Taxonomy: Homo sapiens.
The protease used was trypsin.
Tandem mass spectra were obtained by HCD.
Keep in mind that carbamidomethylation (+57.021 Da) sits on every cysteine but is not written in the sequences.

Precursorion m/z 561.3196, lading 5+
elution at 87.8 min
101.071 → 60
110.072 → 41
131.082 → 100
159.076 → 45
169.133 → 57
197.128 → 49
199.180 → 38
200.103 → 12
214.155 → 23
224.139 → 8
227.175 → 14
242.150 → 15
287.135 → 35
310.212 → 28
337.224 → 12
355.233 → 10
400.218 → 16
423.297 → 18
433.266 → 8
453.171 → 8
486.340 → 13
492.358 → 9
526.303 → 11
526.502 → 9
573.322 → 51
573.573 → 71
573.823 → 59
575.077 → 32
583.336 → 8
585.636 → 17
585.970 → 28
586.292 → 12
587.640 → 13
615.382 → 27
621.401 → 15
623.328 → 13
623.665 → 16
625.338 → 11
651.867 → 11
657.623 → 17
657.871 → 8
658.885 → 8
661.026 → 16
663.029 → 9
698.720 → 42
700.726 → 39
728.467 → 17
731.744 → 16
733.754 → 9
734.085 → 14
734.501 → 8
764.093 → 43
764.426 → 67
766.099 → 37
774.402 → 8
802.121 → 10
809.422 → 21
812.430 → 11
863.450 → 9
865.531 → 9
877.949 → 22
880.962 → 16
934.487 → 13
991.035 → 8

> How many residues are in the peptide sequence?
25 residues.

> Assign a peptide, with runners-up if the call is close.
SAQLLPVLLLHAEDHATQHLEVVLR
How sure: confident, 99%

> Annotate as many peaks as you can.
{"101.071": "imm Q", "110.072": "imm H", "131.082": "a2", "159.076": "b2", "287.135": "b3", "310.212": "int(LPV)", "355.233": "int(QLL)", "400.218": "b4", "423.297": "int(LLPV)", "433.266": "y7++", "453.171": "int(HAED)", "486.340": "y4", "583.336": "y10++", "585.636": "y15+++", "585.970": "y15+++ isotope", "615.382": "y5", "623.328": "y16+++", "623.665": "y16+++ isotope", "651.867": "y11++", "661.026": "y17+++", "698.720": "y18+++", "728.467": "y6", "731.744": "y19+++", "764.093": "y20+++", "764.426": "y20+++ isotope", "809.422": "y14++", "865.531": "y7", "877.949": "y15++", "934.487": "y16++", "991.035": "y17++"}

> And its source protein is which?
Dynein axonemal assembly factor 5 (DNAAF5, Q86Y56), residues 379 to 403.